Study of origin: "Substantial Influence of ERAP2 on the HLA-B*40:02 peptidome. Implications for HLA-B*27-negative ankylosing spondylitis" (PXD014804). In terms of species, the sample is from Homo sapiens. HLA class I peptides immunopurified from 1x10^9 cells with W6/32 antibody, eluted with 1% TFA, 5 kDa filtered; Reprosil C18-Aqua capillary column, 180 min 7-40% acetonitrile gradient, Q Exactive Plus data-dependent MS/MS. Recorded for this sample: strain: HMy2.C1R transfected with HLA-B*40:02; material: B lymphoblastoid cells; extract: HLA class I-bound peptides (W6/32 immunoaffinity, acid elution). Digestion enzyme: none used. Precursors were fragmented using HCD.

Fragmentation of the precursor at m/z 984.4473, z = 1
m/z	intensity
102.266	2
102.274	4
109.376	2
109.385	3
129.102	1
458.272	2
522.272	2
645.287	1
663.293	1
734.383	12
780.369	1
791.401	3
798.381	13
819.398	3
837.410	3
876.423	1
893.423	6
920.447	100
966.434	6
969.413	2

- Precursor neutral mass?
  Evaluating 1 × (m/z − 1.00728) gives 983.440 Da.

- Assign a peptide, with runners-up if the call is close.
  ADFETVRM[Oxidation] (prob. 99%)

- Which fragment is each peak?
  - 458.272: y4-64
- 522.272: y4
- 645.287: b6-18
- 663.293: b6
- 734.383: y6-64
- 780.369: y6-18
- 791.401: a7
- 798.381: y6
- 819.398: b7
- 920.447: precursor-64
- 966.434: precursor-18

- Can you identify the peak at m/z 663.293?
  The peak at m/z 663.293 is the ion b6, which here means the first 6 residues (ADFETV), charge 1+.

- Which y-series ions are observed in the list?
  y4 and y6.

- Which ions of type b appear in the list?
  b6 and b7.